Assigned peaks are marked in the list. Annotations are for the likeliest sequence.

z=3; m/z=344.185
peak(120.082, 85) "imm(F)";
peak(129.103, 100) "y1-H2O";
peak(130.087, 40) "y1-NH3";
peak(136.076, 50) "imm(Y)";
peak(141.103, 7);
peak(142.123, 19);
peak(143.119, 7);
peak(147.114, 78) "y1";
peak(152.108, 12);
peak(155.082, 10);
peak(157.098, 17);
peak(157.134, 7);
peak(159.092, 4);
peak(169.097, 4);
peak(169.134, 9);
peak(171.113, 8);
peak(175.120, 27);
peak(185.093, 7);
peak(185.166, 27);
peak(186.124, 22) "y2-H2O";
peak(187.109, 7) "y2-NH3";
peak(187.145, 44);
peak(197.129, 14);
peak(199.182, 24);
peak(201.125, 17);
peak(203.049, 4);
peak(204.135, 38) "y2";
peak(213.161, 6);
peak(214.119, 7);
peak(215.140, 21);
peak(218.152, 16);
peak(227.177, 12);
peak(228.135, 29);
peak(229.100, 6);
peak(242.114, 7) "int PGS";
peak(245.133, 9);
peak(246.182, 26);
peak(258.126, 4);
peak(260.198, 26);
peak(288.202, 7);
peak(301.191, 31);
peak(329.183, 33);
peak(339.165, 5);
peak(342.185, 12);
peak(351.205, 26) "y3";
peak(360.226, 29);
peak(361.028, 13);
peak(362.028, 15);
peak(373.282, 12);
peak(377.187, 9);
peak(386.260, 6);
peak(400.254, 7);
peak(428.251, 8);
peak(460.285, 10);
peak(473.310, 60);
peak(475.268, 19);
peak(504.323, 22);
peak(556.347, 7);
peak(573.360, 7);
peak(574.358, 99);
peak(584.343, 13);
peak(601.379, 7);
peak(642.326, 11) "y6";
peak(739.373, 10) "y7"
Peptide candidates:
1) YKPGSFFGK [almost certain, 99%]
Formula: C51H71N11O12
Monoisotopic mass: 1029.5284 Da
Intensity explained: 36%
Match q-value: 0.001
Neutral mass: 1029.533 Da

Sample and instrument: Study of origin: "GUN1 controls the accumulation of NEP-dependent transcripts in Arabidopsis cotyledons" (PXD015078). Organism(s): Arabidopsis thaliana. Recorded for this sample: strain: Col-0; genotype: wild type; material: seedlings (cotyledons); treatment: none (no lincomycin); time: 6 days after sowing; extract: soluble protein fraction. The proteins were cleaved with trypsin. Instrument | Q Exactive.